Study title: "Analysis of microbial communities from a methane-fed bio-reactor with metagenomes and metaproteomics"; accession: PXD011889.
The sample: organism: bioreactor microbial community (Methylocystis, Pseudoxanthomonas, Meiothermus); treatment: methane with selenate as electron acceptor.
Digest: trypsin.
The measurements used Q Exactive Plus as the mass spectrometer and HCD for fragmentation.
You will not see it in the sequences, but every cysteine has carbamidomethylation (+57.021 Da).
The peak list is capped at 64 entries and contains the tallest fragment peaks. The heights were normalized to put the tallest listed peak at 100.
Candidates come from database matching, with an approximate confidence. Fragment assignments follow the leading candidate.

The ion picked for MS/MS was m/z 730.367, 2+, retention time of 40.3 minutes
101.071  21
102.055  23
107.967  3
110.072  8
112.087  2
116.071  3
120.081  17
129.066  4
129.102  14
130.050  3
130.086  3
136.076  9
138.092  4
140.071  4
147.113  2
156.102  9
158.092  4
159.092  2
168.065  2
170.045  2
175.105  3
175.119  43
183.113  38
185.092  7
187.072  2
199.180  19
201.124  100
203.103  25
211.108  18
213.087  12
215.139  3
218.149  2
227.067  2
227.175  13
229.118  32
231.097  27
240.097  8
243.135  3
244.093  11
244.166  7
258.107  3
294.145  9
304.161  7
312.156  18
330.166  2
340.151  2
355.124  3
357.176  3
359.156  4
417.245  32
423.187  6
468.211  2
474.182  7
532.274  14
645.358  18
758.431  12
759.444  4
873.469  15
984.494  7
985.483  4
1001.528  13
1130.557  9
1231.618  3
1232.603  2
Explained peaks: a2 201.124 | y1 175.119 | b2 229.118 | y3 417.245 | internal TE 231.097 | internal TE-CO 203.103 | a1 102.055 | imm(Q) 101.071 | internal IL-CO 199.180 | b2-H2O 211.108 | b3-H2O 312.156 | y5 645.358 | y7 873.469 | y4 532.274 | y8 1001.528 | internal IL 227.175 | internal TE-H2O 213.087 | internal QD 244.093 | y9 1130.557 | internal EQ-H2O 240.097 | y8-NH3 984.494 | internal TEQD 474.182 | y2 304.161 | y1-NH3 158.092 | internal TEQ 359.156 | internal LE-CO 215.139 | internal LE 243.135 | y10 1231.618 | internal QDI 357.176 | internal EQ 258.107 | b3 330.166 | imm(R-NH3) 112.087
Rank 1: EVTEQDILDLER - 99%
Mods: none
Intensity explained: 73%
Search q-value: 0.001
Order not fixed by the main ion series: E1-V2, D6-I7